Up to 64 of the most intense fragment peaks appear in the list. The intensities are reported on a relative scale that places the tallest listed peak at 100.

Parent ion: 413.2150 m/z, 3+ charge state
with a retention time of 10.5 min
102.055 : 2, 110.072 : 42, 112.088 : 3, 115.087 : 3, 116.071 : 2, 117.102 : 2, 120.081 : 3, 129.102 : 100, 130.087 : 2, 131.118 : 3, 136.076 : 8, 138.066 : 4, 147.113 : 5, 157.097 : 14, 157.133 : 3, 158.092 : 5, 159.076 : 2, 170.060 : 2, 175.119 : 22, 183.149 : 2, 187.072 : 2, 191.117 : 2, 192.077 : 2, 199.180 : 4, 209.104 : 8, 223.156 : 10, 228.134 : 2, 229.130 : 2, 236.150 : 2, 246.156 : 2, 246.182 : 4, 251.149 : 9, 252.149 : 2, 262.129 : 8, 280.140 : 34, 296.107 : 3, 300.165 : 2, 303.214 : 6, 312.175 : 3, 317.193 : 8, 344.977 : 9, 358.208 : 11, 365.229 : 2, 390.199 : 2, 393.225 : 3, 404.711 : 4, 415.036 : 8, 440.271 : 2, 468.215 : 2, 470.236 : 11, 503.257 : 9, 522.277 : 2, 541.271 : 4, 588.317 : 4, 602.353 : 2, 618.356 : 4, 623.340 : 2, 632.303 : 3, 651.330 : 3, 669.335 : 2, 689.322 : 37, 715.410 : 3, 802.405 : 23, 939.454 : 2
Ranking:
- GVAAHLGEGEAAR 99%
Modifications: none | Formula: C51H84N18O18 | Monoisotopic mass: 1236.6211 Da | Explained intensity: 72% | Observed mass: 1236.623 Da | Stretches of unproven order: G1-V2, G9-E10
Fragment assignments: 129.102 -> a2, 110.072 -> H immonium, 689.322 -> y7, 280.140 -> internal AAH, 802.405 -> y8, 175.119 -> y1, 157.097 -> b2, 470.236 -> y9 2+, 223.156 -> internal HL-CO, 251.149 -> internal HL, 503.257 -> y5, 317.193 -> y3, 209.104 -> internal AH, 158.092 -> y1-NH3, 541.271 -> y11 2+, 112.088 -> R-NH3 immonium, 632.303 -> y6, 393.225 -> internal AAHL, 246.156 -> y2, 187.072 -> internal GE, 228.134 -> b3, 102.055 -> E immonium, 159.076 -> internal GE-CO, 300.165 -> y3-NH3, 229.130 -> y2-NH3

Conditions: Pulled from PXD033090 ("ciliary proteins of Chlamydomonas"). Sampled organism(s): Chlamydomonas reinhardtii. Sample details: strain: 21gr (CC-1690, mt+); genotype: wild type; material: cilia. The proteins had been digested by trypsin. The fragmentation method was HCD, and the measurements were made on Q Exactive HF.